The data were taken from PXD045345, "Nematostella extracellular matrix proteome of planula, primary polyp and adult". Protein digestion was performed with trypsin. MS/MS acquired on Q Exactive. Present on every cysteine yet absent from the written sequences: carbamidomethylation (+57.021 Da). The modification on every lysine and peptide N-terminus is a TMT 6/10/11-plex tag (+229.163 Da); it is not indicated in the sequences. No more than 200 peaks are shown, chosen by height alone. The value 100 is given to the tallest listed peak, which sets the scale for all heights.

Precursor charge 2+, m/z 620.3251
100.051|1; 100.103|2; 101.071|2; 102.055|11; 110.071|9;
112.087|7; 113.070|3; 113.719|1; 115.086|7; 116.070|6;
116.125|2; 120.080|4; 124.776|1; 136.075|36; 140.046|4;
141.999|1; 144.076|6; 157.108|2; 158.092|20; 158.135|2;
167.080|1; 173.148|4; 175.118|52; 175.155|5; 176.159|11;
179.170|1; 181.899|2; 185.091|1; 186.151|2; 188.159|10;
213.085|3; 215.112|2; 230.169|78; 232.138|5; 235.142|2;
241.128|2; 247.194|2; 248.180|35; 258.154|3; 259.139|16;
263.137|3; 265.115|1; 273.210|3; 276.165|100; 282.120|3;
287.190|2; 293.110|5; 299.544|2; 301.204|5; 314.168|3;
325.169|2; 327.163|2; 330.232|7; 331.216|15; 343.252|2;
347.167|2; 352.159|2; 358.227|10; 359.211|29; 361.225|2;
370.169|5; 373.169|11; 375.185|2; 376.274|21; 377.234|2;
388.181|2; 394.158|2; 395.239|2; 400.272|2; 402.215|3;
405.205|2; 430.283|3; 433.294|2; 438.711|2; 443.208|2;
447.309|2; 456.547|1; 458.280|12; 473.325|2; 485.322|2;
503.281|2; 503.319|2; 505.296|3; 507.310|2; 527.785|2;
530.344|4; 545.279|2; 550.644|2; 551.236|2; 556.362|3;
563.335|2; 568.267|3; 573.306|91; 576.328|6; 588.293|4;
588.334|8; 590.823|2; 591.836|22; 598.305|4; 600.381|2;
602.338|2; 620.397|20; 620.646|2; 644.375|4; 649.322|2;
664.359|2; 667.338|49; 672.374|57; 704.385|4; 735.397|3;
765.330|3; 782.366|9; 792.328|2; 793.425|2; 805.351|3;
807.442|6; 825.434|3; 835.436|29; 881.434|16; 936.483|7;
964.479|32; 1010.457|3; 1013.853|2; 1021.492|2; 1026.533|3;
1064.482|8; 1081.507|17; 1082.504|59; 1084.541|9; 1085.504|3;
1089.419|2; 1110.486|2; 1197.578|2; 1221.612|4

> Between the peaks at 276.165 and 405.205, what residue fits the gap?
The spacing comes out at 129.040. That corresponds to glutamate (E), residue mass 129.043.

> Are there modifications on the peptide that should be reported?
None to report.

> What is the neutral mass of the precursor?
By the relation M = (m/z − 1.00728) × 2, M is 1238.636 Da.

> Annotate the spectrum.
175.118 [y1 +R], 276.165 [y2 +T], 405.205 [y3 +E], 568.267 [y4 +Y], 667.338 [y5 +V], 782.366 [y6 +D], 881.434 [y7 +V], 359.211 [b1 +E], 458.280 [b2 +V], 573.306 [b3 +D], 672.374 [b4 +V], 835.436 [b5 +Y], 964.479 [b6 +E], 157.108 [y1-H2O], 158.092 [y1-NH3], 258.154 [y2-H2O], 259.139 [y2-NH3], 388.181 [y3-NH3], 649.322 [y5-H2O], 325.169 [y5-H2O^2+], 331.216 [a1], 430.283 [a2], 644.375 [a4], 807.442 [a5], 936.483 [a6], 235.142 [VY-CO internal], 263.137 [VY internal], 265.115 [YE-CO internal], 293.110 [YE internal], 314.168 [VDV internal], 394.158 [YET internal], 102.055 [Imm-E], 112.087 [Imm-R-NH3], 136.075 [Imm-Y], 230.169 [whole tag]

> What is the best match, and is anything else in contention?
EVDVYETR
Certainty: 99%

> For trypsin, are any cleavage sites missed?
The peptide contains none.